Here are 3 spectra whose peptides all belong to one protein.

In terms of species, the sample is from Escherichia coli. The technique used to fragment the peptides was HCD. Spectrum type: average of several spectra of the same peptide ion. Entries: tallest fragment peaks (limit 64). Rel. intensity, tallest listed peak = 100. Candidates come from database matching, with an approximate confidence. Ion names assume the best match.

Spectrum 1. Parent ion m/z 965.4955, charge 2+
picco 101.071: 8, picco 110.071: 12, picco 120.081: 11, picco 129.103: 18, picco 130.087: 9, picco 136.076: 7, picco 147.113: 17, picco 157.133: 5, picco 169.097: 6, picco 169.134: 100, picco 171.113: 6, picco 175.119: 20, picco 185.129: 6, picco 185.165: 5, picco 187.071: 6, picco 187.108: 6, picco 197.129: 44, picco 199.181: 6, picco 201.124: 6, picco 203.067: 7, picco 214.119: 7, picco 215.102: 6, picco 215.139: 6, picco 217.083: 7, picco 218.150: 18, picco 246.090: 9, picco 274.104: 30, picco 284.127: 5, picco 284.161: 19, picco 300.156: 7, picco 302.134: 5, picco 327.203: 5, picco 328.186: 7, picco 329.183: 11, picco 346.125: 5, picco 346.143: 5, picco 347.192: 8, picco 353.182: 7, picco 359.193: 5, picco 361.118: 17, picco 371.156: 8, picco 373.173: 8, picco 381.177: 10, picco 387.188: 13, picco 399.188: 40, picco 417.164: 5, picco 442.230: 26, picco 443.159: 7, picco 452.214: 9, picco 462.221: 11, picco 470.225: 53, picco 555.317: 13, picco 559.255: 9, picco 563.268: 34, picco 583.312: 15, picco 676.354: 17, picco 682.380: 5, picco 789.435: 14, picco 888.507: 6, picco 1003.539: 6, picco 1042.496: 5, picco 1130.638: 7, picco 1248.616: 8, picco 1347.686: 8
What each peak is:
147.113 → y1 +K
218.150 → y2 +A
347.192 → y3 +E
462.221 → y4 +D
563.268 → y5 +T
676.354 → y6 +I
789.435 → y7 +L
888.507 → y8 +V
1003.539 → y9 +D
1248.616 → y11 +NM
1347.686 → y12 +V
197.129 → b2 +PV
284.161 → b3 +S
399.188 → b4 +D
470.225 → b5 +A
583.312 → b6 +I
682.380 → b7 +V
1042.496 → b10 +NMD
129.103 → y1-H2O
130.087 → y1-NH3
201.124 → y2-NH3
329.183 → y3-H2O
381.177 → b4-H2O
452.214 → b5-H2O
169.134 → a2
442.230 → a5
555.317 → a6
157.133 → internal-AI-CO
169.097 → internal-VS-H2O
185.129 → internal-AI
187.071 → internal-DA
187.108 → internal-VS
203.067 → internal-SD
214.119 → internal-VN
215.102 → internal-DV
215.139 → internal-IT
217.083 → internal-TD
246.090 → internal-NM
274.104 → internal-SDA
284.127 → internal-VSD-H2O
300.156 → internal-DAI
302.134 → internal-VSD
327.203 → internal-IVN
328.186 → internal-DVL
346.125 → internal-TDE
346.143 → internal-MDV
361.118 → internal-NMD
373.173 → internal-VSDA
387.188 → internal-SDAI
417.164 → internal-TDEA
Best match: PVSDAIVNMDVLITDEAK
Est. probability: 99%

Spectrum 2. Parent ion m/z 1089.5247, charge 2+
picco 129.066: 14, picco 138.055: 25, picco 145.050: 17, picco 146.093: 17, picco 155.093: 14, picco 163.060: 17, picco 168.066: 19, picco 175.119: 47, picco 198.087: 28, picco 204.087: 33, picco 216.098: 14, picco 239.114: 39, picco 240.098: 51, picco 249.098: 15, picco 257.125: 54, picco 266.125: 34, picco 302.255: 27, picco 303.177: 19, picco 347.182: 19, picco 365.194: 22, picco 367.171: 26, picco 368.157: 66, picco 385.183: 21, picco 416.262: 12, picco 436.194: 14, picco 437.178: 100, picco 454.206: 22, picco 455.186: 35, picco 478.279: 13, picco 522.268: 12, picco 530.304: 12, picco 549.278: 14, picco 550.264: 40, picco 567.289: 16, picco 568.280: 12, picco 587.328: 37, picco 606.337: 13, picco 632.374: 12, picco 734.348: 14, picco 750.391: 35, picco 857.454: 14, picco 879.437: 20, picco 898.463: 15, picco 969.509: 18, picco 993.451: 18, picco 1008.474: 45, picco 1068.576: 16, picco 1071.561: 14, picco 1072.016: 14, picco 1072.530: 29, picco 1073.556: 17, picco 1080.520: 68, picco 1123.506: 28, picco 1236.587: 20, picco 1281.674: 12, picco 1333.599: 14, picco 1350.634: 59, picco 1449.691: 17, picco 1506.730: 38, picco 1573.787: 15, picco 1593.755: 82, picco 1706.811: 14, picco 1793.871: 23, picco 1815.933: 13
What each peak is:
175.119 → y1 +R
303.177 → y2 +Q
416.262 → y3 +L
530.304 → y4 +N
587.328 → y5 +G
750.391 → y6 +Y
879.437 → y7 +E
1008.474 → y8 +E
1123.506 → y9 +D
1236.587 → y10 +L
1350.634 → y11 +N
1449.691 → y12 +V
1506.730 → y13 +G
1593.755 → y14 +S
1793.871 → y16 +SI
257.125 → b2 +QQ
385.183 → b3 +Q
1333.599 → y11-NH3
239.114 → b2-H2O
240.098 → b2-NH3
367.171 → b3-H2O
368.157 → b3-NH3
454.206 → b4-H2O
455.186 → b4-NH3
567.289 → b5-H2O
568.280 → b5-NH3
1080.520 → parent-H2O 2+
198.087 → internal-QS-H2O
216.098 → internal-QS
Best match: QQQSISGVNLDEEYGNLQR
Est. probability: 99%

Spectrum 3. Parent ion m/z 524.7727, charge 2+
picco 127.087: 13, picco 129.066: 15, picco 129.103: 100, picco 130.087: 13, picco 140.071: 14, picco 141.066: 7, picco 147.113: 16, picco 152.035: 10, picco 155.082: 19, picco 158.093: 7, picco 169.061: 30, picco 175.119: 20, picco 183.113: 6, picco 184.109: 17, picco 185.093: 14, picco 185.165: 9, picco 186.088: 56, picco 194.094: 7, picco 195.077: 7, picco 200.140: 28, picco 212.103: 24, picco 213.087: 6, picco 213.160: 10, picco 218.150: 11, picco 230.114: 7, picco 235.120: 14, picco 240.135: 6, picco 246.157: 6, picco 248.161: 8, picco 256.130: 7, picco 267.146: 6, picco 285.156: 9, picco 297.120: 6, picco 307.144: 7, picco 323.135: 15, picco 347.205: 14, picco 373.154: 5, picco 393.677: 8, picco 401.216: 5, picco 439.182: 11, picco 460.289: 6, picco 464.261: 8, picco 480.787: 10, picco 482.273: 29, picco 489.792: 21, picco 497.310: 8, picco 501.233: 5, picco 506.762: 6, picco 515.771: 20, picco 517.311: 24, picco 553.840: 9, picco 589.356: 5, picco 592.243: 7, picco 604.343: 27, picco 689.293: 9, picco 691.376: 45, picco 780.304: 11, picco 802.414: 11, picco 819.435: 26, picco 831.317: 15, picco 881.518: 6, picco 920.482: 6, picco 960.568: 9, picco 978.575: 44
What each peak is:
175.119 → y1 +R
246.157 → y2 +A
347.205 → y3 +T
460.289 → y4 +L
517.311 → y5 +G
604.343 → y6 +S
691.376 → y7 +S
819.435 → y8 +Q
920.482 → y9 +T
230.114 → b2 +QT
158.093 → y1-NH3
802.414 → y8-NH3
401.216 → y8-H2O 2+
212.103 → b2-H2O
213.087 → b2-NH3
515.771 → parent-H2O 2+
Best match: QTQSSGLTAR
Est. probability: 99%

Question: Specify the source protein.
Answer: Flagellar hook-associated protein 1 (flgK, P33235).

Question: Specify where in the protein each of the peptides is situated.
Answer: QTQSSGLTAR (79-88), PVSDAIVNMDVLITDEAK (415-432), QQQSISGVNLDEEYGNLQR (503-521).

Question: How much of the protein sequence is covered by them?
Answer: Together they cover 47 out of 547 residues (9%).